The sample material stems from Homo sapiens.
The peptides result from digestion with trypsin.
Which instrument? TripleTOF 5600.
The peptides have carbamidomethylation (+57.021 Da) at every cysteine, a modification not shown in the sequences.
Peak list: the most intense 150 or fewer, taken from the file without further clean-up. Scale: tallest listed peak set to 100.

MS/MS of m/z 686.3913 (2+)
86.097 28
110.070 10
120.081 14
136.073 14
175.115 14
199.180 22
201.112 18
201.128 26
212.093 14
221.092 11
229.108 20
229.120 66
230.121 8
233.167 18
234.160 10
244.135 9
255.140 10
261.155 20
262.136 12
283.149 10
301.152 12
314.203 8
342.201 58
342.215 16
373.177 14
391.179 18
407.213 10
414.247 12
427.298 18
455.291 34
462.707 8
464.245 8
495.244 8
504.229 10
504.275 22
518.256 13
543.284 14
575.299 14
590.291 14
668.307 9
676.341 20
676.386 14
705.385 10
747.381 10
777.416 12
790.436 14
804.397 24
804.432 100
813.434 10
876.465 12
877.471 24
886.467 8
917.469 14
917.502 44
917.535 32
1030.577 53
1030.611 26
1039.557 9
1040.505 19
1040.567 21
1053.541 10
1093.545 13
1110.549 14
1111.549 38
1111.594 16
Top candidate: DLILLGATAIEDK
Chance of being right: 0.99
Modified residues: none
Precursor mass error: +1.7 ppm
Intensity explained: 34%
Backbone bonds with an ion: 10 of 12
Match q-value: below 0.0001
Source protein: Phospholipid-transporting ATPase IC (ATP8B1, O43520)
Assigned peaks:
m/z 86.097: imm L/I
m/z 229.120: b2+
m/z 262.136: y2+
m/z 314.203: a3+
m/z 342.201: b3+
m/z 373.177: y3-H2O+
m/z 391.179: y3+
m/z 455.291: b4+
m/z 504.275: y4+
m/z 575.299: y5+
m/z 676.341: y6+
m/z 747.381: y7+
m/z 804.397: y8+
m/z 917.502: y9+
m/z 1030.577: y10+